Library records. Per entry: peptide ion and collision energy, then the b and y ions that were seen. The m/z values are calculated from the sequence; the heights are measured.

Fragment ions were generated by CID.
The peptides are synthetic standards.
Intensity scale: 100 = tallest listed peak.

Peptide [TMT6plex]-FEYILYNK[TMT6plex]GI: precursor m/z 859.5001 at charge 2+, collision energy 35
[793.953, 100] "b9^2+"
[765.442, 96] "b8^2+"
[782.429, 79] "b4"
[823.488, 78] "y5"
[669.345, 72] "b3"
[936.572, 69] "y6"
[895.513, 61] "b5"
[506.281, 46] "b2"
[660.424, 46] "y4"
[1049.656, 42] "y7"
[1212.719, 42] "y8"
[671.384, 36] "y9^2+"
[1058.576, 28] "b6"
[1341.762, 21] "y9"
[546.381, 19] "y3"
[377.239, 18] "b1"
[1172.619, 18] "b7"
[606.863, 3] "y8^2+"
[525.331, 1] "y7^2+"

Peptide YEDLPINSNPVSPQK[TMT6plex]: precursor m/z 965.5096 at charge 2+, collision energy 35
[932.436, 100] "b8"
[884.540, 76] "y6"
[705.401, 66] "y11^2+"
[601.387, 59] "y3"
[688.419, 41] "y4"
[376.276, 28] "y1"
[1085.615, 21] "y8"
[761.943, 17] "y12^2+"
[998.583, 17] "y7"
[1199.658, 17] "y9"
[1409.795, 17] "y11"
[1329.632, 14] "b12"
[787.488, 10] "y5"
[1046.479, 10] "b9"
[1312.742, 10] "y10"
[408.140, 7] "b3"
[600.333, 7] "y9^2+"
[731.361, 7] "b6"
[819.457, 7] "y13^2+"
[1242.600, 7] "b11"
[1554.743, 7] "b14"
[504.334, 3] "y2"
[618.277, 3] "b5"
[845.404, 3] "b7"
[883.978, 3] "y14^2+"
[1426.685, 3] "b13"

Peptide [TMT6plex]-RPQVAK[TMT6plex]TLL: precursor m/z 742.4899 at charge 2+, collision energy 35
[1098.708, 100] "y8"
[676.943, 93] "b8^2+"
[620.401, 44] "b7^2+"
[386.271, 36] "b1"
[569.877, 31] "b6^2+"
[611.383, 23] "b3"
[774.529, 11] "y5"
[703.492, 9] "y4"
[710.451, 8] "b4"
[873.597, 6] "y6"
[781.488, 5] "b5"
[483.324, 2] "b2"
[501.331, 2] "y7^2+"
[549.858, 1] "y8^2+"
[1001.656, 1] "y7"

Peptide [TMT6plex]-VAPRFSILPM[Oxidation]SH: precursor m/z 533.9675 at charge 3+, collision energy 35
[722.913, 100] "b11^2+"
[557.353, 91] "b8^2+"
[679.397, 77] "b10^2+"
[487.197, 27] "y4"
[500.811, 23] "b7^2+"
[605.879, 14] "b9^2+"
[156.077, 9] "y1"
[243.109, 9] "y2"
[327.218, 9] "b4^2+"
[497.328, 9] "b3"

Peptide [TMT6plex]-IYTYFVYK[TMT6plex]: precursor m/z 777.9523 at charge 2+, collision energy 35
[1212.650, 100] "y7"
[539.339, 80] "y2"
[376.276, 59] "y1"
[1016.565, 58] "b6"
[1049.587, 58] "y6"
[917.497, 54] "b5"
[785.476, 48] "y4"
[948.539, 48] "y5"
[343.254, 47] "b1"
[638.407, 45] "y3"
[607.365, 42] "b3"
[506.318, 40] "b2"
[770.429, 29] "b4"
[1179.629, 27] "b7"
[606.829, 4] "y7^2+"
[474.773, 1] "y5^2+"
[525.297, 1] "y6^2+"

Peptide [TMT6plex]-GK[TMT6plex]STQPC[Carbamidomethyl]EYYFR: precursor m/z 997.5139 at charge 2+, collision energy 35
[960.588, 100] "b5"
[1034.440, 95] "y7"
[648.314, 87] "y4"
[1346.714, 62] "b8"
[836.924, 57] "b10^2+"
[755.392, 56] "b9^2+"
[673.861, 53] "b8^2+"
[910.458, 52] "b11^2+"
[1819.909, 41] "b11"
[1350.578, 33] "y10"
[854.422, 28] "y11^2+"
[644.450, 23] "b2"
[832.529, 16] "b4"
[1263.546, 14] "y9"
[731.482, 13] "b3"
[937.387, 13] "y6"
[1509.777, 12] "b9"
[777.357, 10] "y5"
[1672.840, 10] "b10"
[609.339, 9] "b7^2+"
[1162.499, 8] "y8"
[485.251, 7] "y3"
[322.187, 5] "y2"
[529.324, 4] "b6^2+"
[1217.671, 4] "b7"
[287.192, 1] "b1"
[1707.836, 1] "y11"

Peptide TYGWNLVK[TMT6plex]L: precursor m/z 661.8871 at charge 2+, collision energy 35
[588.428, 100] "y3"
[596.340, 89] "b8^2+"
[489.360, 87] "y2"
[815.555, 38] "y5"
[701.512, 22] "y4"
[834.414, 19] "b7"
[735.346, 17] "b6"
[1058.656, 17] "y7"
[508.219, 11] "b4"
[529.832, 11] "y7^2+"
[622.262, 8] "b5"
[611.363, 7] "y8^2+"
[265.118, 4] "b2"
[322.140, 4] "b3"
[501.321, 4] "y6^2+"
[1001.635, 3] "y6"
[408.281, 2] "y5^2+"

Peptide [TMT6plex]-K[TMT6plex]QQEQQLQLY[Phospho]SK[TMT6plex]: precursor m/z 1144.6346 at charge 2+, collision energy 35
[819.422, 100] "y4"
[1100.646, 61] "b5"
[972.588, 43] "b4"
[1341.789, 35] "b7"
[1469.848, 35] "b8"
[376.276, 31] "y1"
[1060.564, 30] "y6"
[1228.705, 29] "b6"
[587.428, 25] "b1"
[1582.932, 25] "b9"
[843.545, 24] "b3"
[787.395, 23] "y10^2+"
[463.308, 20] "y2"
[706.337, 20] "y3"
[715.487, 19] "b2"
[791.969, 12] "b9^2+"
[913.484, 10] "b10^2+"
[1825.961, 8] "b10"
[735.427, 7] "b8^2+"
[957.000, 7] "b11^2+"
[671.398, 5] "b7^2+"
[1445.724, 5] "y9"
[1912.993, 5] "b11"
[947.480, 4] "y5"
[614.856, 3] "b6^2+"
[658.844, 2] "y8^2+"
[851.424, 2] "y11^2+"
[530.786, 1] "y6^2+"
[723.366, 1] "y9^2+"

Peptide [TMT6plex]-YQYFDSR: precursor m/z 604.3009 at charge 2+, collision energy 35
[946.451, 100] "b5"
[262.151, 64] "y2"
[521.292, 3] "b2"
[684.355, 3] "b3"
[831.424, 3] "b4"
[393.234, 2] "b1"
[815.368, 2] "y6"
[1033.483, 2] "b6"
[687.310, 1] "y5"

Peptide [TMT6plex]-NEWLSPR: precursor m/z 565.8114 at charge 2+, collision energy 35
[658.367, 100] "y5"
[473.256, 97] "b2"
[859.451, 97] "b5"
[659.335, 91] "b3"
[772.419, 73] "b4"
[344.213, 24] "b1"
[787.410, 22] "y6"
[472.288, 17] "y4"
[956.504, 17] "b6"
[272.172, 15] "y2"
[359.204, 12] "y3"
[175.119, 9] "y1"
[329.687, 1] "y5^2+"

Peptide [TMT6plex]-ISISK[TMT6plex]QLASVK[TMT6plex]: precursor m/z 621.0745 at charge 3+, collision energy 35
[759.985, 100] "y10^2+"
[558.363, 67] "b6^2+"
[614.905, 66] "b7^2+"
[650.424, 54] "b8^2+"
[633.413, 42] "y4"
[562.376, 33] "y3"
[494.334, 31] "b5^2+"
[376.276, 26] "y1"
[659.927, 25] "y8^2+"
[716.469, 25] "y9^2+"
[693.940, 23] "b9^2+"
[746.497, 21] "y5"
[343.254, 20] "b1"
[743.474, 18] "b10^2+"
[475.344, 14] "y2"
[430.286, 9] "b2"
[543.370, 9] "b3"
[616.411, 8] "y7^2+"
[874.556, 8] "y6"
[630.402, 6] "b4"
[188.642, 1] "y1^2+"
[1228.803, 1] "b7"
[1299.840, 1] "b8"

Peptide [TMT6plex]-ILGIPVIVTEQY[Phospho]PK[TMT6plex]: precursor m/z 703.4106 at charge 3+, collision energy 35
[473.328, 100] "y2"
[1034.718, 26] "b8"
[376.276, 24] "y1"
[626.444, 23] "b4"
[716.358, 21] "y3"
[537.757, 18] "y6^2+"
[826.947, 18] "y12^2+"
[935.649, 17] "b7"
[822.565, 15] "b6"
[587.291, 12] "y7^2+"
[1135.765, 11] "b9"
[422.712, 9] "y4^2+"
[487.233, 9] "y5^2+"
[643.833, 6] "y8^2+"
[844.417, 6] "y4"
[1074.507, 6] "y6"
[1264.808, 6] "b10"
[343.254, 5] "b1"
[358.683, 5] "y3^2+"
[513.360, 3] "b3"
[741.894, 3] "y10^2+"
[973.459, 3] "y5"
[456.338, 2] "b2"
[693.368, 2] "y9^2+"